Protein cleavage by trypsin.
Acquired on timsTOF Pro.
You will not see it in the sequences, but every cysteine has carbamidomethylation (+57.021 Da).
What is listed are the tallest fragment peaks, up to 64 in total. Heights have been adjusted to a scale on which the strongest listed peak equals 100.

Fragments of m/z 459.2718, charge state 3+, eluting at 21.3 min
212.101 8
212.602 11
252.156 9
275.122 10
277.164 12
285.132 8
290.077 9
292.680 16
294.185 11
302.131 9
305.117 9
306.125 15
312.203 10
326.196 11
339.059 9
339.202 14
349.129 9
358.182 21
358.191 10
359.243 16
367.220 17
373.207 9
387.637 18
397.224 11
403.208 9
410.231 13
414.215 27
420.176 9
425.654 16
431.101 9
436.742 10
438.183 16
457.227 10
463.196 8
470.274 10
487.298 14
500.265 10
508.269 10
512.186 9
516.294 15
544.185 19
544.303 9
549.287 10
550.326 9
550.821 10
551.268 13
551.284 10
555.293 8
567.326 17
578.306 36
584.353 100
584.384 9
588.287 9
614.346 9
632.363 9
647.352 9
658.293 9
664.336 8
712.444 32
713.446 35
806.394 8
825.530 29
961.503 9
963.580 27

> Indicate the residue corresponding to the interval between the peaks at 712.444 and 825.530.
The residue mass of leucine or isoleucine (L/I) is 113.084, which matches the gap of 113.086.

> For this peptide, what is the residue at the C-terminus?
R, that is, arginine.

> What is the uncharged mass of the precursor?
1374.794 Da, which is the difference m/z − 1.00728 multiplied by 3.

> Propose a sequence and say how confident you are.
1. LYHHLKPQLAR | very strong

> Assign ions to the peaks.
292.680 y5 2+; 339.202 int. PQL; 359.243 y3; 367.220 y9 3+; 414.215 b3; 436.742 b7-NH3 2+; 470.274 y4-NH3; 487.298 y4; 550.326 y9 2+; 551.268 b4; 567.326 y5-NH3; 584.353 y5; 712.444 y6; 825.530 y7